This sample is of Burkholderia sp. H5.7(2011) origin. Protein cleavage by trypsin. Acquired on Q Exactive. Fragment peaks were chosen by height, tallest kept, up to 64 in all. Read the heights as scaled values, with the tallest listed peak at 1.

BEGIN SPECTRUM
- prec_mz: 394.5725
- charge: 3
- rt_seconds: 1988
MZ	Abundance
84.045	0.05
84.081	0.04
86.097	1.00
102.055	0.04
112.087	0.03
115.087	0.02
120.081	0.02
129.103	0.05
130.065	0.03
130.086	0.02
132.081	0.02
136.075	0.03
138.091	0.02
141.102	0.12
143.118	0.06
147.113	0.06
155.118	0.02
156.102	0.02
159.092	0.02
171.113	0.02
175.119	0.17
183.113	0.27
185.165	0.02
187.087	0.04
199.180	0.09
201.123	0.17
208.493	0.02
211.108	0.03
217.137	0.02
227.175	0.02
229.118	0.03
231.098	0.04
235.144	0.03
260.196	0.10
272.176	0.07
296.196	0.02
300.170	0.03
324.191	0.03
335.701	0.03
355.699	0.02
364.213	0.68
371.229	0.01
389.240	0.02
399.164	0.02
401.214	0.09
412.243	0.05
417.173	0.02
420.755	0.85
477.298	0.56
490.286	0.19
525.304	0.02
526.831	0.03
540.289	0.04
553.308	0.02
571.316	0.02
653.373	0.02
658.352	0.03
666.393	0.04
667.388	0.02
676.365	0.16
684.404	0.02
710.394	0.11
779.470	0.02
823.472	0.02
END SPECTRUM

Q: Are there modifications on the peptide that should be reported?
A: Nope.

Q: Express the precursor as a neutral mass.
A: (m/z − 1.00728) × 3 = 1180.696 Da.

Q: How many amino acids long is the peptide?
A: Residues: 10.

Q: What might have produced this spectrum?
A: EVILGLRPER
Probability correct: 99%

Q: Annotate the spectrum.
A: {"immonium E-18": 84.045, "immonium L/I": 86.097, "a(1)": 102.055, "immonium R-17": 112.087, "internal-LG-28": 143.118, "internal-LG": 171.113, "y(1)": 175.119, "internal-IL-28": 199.180, "a(2)": 201.123, "b(2)-18": 211.108, "internal-IL": 227.175, "b(2)": 229.118, "b(3)-18": 324.191, "y(5)^2+": 335.701, "y(6)-17^2+": 355.699, "y(6)^2+": 364.213, "y(3)": 401.214, "y(7)-17^2+": 412.243, "y(7)^2+": 420.755, "y(8)^2+": 477.298, "y(9)^2+": 526.831, "y(4)-17": 540.289, "y(5)-17": 653.373, "y(6)-17": 710.394, "y(7)-17": 823.472}

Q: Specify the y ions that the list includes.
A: y1, y3, y5, y6, y7, y8 and y9.